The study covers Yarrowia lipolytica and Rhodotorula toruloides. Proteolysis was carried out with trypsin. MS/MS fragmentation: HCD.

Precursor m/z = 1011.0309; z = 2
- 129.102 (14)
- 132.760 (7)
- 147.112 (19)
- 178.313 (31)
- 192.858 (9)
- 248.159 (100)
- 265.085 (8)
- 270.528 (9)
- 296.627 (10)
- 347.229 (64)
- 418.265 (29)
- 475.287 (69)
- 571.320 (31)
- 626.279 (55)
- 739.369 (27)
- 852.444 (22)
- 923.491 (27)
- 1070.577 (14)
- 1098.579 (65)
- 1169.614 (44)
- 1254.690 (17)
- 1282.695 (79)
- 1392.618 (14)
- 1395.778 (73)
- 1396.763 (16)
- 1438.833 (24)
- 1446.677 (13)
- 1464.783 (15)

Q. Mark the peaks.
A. y1 +K 147.11, y2 +T 248.16, y3 +V 347.23, y4 +A 418.27, y5 +G 475.29, y6 +C[+47.9847] 626.28, y7 +I 739.37, y8 +I 852.44, y9 +A 923.49, b5 571.32, b10 1098.58, b11 +A 1169.61, b12 +I 1282.70, b13 +I 1395.78, y1-H2O 129.10, a10 1070.58, internal IC[+47.9847] 265.09

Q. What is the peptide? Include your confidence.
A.
* LTAERPDTTLAIIC[+47.9847]GAVTK: 90%

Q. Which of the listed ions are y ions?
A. y1, y2, y3, y4, y5, y6, y7, y8 and y9.